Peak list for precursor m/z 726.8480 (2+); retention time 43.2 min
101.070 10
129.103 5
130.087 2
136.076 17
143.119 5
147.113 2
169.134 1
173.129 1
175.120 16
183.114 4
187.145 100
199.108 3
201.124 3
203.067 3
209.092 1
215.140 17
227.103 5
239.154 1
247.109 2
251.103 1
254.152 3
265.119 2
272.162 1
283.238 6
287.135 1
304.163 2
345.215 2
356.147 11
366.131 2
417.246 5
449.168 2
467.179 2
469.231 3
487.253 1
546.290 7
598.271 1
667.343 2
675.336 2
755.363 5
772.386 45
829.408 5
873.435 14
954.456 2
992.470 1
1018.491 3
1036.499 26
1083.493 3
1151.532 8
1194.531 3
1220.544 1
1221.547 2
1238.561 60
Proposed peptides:
#1 TISDYTPEEIER: firm, 99%
PTMs: none
Error: +2.4 ppm
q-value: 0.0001
Source protein: Elongation factor G (HMPREF9195_01723, A0AA87TE98)
Identified fragments: immonium Y = 136.08, int(IS-CO) = 173.13, y1 = 175.12, int(IS-H2O) = 183.11, a2 = 187.15, int(TP) = 199.11, int(IS) = 201.12, int(SD) = 203.07, int(PE-H2O) = 209.09, b2 = 215.14, int(PE) = 227.10, int(YT-H2O) = 247.11, int(YT) = 265.12, y2-NH3 = 287.14, y2 = 304.16, int(PEE) = 356.15, int(SDY) = 366.13, y3 = 417.25, int(SDYT) = 467.18, int(PEEI) = 469.23, y4 = 546.29, int(PEEIE) = 598.27, y5 = 675.34, y6-NH3 = 755.36, y6 = 772.39, y7 = 873.44, y8-H2O = 1018.49, y8 = 1036.50, y9 = 1151.53, y10-H2O = 1220.54, y10-H2O+i = 1221.55, y10 = 1238.56

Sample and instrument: Conditions of this sample: organism: Treponema sp. T19; material: cell pellet. The peptides result from digestion with trypsin. Data acquired on Q Exactive.